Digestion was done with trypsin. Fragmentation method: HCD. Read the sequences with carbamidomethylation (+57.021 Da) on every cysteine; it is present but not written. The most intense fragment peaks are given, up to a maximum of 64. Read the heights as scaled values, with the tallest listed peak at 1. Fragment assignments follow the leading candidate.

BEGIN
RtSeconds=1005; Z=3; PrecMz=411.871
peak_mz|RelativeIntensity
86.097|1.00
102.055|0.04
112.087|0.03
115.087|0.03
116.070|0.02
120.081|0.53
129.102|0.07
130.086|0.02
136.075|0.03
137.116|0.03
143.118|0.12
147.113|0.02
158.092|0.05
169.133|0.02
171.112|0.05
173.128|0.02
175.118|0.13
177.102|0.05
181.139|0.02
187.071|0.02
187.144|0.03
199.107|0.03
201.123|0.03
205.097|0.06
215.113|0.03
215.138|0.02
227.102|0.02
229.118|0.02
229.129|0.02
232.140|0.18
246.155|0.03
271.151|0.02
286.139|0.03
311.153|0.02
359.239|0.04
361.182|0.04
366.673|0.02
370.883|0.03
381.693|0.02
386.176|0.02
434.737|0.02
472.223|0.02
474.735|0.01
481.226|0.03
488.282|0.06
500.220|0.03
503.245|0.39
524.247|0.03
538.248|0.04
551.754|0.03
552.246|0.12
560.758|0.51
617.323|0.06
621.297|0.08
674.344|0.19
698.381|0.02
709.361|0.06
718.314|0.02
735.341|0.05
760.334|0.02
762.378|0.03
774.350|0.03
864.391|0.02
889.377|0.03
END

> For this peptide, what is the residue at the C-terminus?
Arginine, written R.

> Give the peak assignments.
mz,ion
175.12,y_1
232.14,y_2
361.18,y_3
524.25,y_4
621.30,y_5
311.15,y_5^2
735.34,y_6
474.74,y_8^2
503.25,y_9^2
560.76,y_10^2
229.12,b_2
286.14,b_3
158.09,y_1-17
215.11,y_2-17
718.31,y_6-17
551.75,y_10-18^2
552.25,y_10-17^2
201.12,a_2
187.07,internal-EG
271.15,internal-RN
386.18,internal-N[Deamidated]GGR
86.10,imm(L/I)
102.06,imm(E)
112.09,imm(R-17)
136.08,imm(Y)

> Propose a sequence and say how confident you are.
LN[Deamidated]GGRNPYEGR - 0.99